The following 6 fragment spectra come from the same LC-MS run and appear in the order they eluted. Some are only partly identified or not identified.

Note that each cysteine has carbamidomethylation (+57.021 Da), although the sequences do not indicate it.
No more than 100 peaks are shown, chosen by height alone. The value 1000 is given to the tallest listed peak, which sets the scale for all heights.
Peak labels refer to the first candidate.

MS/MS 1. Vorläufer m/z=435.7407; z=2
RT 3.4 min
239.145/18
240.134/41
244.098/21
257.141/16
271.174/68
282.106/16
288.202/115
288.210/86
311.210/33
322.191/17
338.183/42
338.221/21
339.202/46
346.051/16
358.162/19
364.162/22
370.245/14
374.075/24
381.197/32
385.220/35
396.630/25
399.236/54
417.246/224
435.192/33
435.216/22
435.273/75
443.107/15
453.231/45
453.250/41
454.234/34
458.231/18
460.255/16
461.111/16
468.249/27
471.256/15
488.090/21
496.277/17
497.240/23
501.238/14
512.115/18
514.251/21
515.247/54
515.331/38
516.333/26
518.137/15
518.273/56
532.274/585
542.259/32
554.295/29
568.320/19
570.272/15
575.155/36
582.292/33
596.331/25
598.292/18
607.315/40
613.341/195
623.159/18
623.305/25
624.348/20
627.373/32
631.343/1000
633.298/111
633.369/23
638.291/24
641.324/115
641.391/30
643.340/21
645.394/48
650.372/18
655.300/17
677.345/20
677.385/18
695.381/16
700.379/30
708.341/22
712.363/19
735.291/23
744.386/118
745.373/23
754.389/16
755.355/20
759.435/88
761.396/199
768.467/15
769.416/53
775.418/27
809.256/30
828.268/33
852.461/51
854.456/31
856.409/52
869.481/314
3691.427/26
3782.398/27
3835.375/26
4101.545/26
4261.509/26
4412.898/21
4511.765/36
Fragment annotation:
* 288.202 = y2 +LR
* 417.246 = y3 +E
* 532.274 = y4 +D
* 631.343 = y5 +V
* 759.435 = y6 +K
* 240.134 = b2 +[Gln->pyro-Glu]-QK
* 339.202 = b3 +V
* 271.174 = y2-NH3
* 399.236 = y3-H2O
* 515.247 = y4-NH3
* 613.341 = y5-H2O
* 311.210 = a3
* 358.162 = internal DEL
Interpretation: [Gln->pyro-Glu]-QKVDELR, 85%; else anything else, 15%
Monoisotopic mass: 869.4607 Da; Measured neutral mass: 869.467 Da

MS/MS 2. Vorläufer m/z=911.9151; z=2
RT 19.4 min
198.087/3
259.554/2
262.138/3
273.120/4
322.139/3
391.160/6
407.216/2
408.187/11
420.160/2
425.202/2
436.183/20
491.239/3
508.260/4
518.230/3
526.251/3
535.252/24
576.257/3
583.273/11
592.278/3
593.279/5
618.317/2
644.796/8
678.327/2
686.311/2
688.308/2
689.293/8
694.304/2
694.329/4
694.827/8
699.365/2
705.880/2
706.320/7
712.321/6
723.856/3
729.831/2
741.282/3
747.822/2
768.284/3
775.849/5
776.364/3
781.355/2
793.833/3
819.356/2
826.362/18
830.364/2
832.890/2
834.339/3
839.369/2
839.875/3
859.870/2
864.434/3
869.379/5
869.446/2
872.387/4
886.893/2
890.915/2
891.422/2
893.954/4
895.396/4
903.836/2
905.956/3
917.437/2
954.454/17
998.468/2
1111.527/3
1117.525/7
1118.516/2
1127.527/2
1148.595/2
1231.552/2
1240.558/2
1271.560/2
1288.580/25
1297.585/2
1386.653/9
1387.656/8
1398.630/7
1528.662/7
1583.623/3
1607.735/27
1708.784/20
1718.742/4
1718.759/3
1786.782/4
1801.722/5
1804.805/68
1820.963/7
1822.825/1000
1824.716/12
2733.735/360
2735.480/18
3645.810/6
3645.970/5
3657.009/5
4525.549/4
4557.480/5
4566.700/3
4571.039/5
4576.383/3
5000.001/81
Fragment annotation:
* 826.362 = y7
* 1231.552 = y11
* 1288.580 = y12 +G
* 644.796 = y12++
* 694.329 = y13++ +V
* 1607.735 = y15 +GY
* 1708.784 = y16 +T
* 273.120 = b3 +NTG
* 436.183 = b4 +Y
* 535.252 = b5 +V
* 592.278 = b6 +G
* 694.304 = y6-NH3
* 1271.560 = y12-NH3
* 198.087 = b2-H2O
* 518.230 = b5-NH3
* 576.257 = b12-H2O++
* 408.187 = a4
* 1822.825 = parent
Interpretation: NTGYVGGYKGDGTYDQK, 90%
Monoisotopic mass: 1821.8170 Da; Measured neutral mass: 1821.816 Da

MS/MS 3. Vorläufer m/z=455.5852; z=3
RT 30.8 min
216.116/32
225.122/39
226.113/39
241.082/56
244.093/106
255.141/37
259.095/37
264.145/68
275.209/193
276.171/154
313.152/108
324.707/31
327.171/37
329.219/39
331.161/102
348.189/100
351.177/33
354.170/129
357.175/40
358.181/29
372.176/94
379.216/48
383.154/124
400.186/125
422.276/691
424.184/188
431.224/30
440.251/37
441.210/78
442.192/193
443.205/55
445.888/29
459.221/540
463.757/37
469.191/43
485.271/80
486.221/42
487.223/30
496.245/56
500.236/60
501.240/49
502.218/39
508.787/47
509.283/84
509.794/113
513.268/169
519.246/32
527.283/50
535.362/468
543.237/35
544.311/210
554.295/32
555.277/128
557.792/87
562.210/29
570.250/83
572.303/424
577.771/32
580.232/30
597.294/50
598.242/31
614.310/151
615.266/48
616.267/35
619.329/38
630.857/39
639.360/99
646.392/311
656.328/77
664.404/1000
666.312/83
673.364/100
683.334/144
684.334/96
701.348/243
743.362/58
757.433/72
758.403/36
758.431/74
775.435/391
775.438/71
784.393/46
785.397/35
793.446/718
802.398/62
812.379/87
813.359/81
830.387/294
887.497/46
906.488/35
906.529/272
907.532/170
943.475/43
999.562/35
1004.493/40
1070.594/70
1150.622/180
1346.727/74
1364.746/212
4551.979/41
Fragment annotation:
* 275.209 = y2 +KK
* 535.362 = y4 +FL
* 664.404 = y5 +E
* 793.446 = y6 +E
* 572.303 = b5
* 701.348 = b6 +E
* 830.387 = b7 +E
* 646.392 = y5-H2O
* 775.435 = y6-H2O
* 225.122 = b2-H2O
* 554.295 = b5-H2O
* 683.334 = b6-H2O
* 812.379 = b7-H2O
* 1364.746 = parent
* 519.246 = internal EEFL
* 684.334 = b6-H2O iso1
Interpretation: LEITDEEFLKK, 50%; else anything else, 50%
Measured neutral mass: 1363.734 Da

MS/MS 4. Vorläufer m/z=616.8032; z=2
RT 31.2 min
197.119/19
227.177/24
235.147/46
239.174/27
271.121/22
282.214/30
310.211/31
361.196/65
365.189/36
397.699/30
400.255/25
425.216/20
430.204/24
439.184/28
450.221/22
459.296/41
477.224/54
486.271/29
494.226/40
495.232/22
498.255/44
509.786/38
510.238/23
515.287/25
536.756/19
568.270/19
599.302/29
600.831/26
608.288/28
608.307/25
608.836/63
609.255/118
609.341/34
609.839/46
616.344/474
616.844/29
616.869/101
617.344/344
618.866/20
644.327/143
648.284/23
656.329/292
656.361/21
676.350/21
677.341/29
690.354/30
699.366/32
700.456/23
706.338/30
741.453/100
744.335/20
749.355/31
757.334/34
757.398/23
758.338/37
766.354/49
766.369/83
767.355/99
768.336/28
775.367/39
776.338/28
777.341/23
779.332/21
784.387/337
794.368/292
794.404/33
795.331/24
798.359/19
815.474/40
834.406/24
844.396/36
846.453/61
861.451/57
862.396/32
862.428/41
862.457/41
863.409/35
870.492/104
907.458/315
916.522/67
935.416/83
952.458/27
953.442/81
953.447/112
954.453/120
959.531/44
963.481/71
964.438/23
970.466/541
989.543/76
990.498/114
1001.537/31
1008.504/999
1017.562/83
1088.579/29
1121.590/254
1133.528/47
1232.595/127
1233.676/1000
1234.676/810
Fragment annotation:
* 361.196 = y2 +WR
* 498.255 = y3 +H
* 599.302 = y4 +T
* 656.329 = y5 +G
* 784.387 = y6 +Q
* 970.466 = y7 +W
* 1133.528 = y8 +Y
* 766.369 = y6-H2O
* 767.355 = y6-NH3
* 952.458 = y7-H2O
* 953.442 = y7-NH3
* 477.224 = y7-NH3++
* 235.147 = a2
* 608.288 = parent-NH3++
* 1232.595 = parent
Interpretation: VYWQGTHWR, 99%
Monoisotopic mass: 1231.5887 Da; Measured neutral mass: 1231.592 Da

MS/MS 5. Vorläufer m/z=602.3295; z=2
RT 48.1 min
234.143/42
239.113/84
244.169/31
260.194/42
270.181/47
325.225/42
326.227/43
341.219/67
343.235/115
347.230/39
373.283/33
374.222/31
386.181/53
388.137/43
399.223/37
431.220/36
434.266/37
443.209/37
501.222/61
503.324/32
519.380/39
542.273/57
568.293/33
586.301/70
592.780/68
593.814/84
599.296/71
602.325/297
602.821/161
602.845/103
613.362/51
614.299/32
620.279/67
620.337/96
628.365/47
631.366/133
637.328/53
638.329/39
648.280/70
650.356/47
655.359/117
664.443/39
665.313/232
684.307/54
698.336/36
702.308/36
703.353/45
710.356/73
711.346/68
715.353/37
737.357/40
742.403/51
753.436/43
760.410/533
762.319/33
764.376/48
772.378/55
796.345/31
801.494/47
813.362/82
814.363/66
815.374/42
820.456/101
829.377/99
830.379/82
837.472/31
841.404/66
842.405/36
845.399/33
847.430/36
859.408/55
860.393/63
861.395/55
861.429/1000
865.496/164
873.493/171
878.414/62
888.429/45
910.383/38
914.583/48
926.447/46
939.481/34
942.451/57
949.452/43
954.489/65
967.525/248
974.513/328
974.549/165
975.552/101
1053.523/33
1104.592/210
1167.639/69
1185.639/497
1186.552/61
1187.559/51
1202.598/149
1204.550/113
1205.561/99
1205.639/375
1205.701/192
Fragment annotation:
* 260.194 = y2 +LK
* 373.283 = y3 +L
* 631.366 = y5 +EE
* 760.410 = y6 +E
* 873.493 = y7 +I
* 974.549 = y8 +T
* 613.362 = y5-H2O
* 742.403 = y6-H2O
* 813.362 = b7-H2O
* 926.447 = b8-H2O
* 593.814 = parent-NH3++
* 602.325 = parent++
* 814.363 = b7-H2O iso1
* 975.552 = y8 iso1
Interpretation: QTTIEEELLK, 90%
Monoisotopic mass: 1202.6394 Da; Measured neutral mass: 1202.644 Da

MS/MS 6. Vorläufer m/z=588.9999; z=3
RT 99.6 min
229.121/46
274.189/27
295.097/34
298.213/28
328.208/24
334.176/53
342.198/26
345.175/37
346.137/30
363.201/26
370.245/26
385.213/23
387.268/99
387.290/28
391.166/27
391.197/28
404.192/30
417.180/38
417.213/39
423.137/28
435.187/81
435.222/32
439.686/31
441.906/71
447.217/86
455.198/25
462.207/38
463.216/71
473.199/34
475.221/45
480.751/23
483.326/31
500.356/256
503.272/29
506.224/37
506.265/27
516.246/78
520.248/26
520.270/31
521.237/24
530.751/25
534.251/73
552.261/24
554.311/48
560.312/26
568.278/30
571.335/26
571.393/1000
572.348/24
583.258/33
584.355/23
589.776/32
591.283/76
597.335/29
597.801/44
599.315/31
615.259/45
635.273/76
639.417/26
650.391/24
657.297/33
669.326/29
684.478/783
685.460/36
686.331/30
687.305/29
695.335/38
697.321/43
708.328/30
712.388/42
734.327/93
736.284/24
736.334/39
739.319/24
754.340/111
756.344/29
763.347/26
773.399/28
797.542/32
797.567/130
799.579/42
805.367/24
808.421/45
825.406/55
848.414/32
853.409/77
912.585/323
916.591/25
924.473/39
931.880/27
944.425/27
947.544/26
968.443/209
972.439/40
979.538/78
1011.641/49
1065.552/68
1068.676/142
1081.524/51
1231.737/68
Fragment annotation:
* 274.189 = y2 +VR
* 387.268 = y3 +L
* 500.356 = y4 +L
* 571.393 = y5 +A
* 684.478 = y6 +I
* 797.567 = y7 +L
* 912.585 = y8 +D
* 334.176 = b3 +SFV
* 370.245 = y3-NH3
* 483.326 = y4-NH3
* 298.213 = internal LIA
Interpretation: SFVDSYGPDLIALLVR, 90%
Monoisotopic mass: 1763.9458 Da; Measured neutral mass: 1763.978 Da

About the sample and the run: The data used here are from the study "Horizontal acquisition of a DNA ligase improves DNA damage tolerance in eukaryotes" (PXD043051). The sample under study is from Adineta vaga. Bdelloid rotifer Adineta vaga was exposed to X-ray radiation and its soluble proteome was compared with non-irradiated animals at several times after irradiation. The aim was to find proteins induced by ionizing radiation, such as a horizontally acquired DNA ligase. Sample conditions: material: whole animal soluble protein extract. The proteins had been digested by trypsin. Data were collected on timsTOF Pro.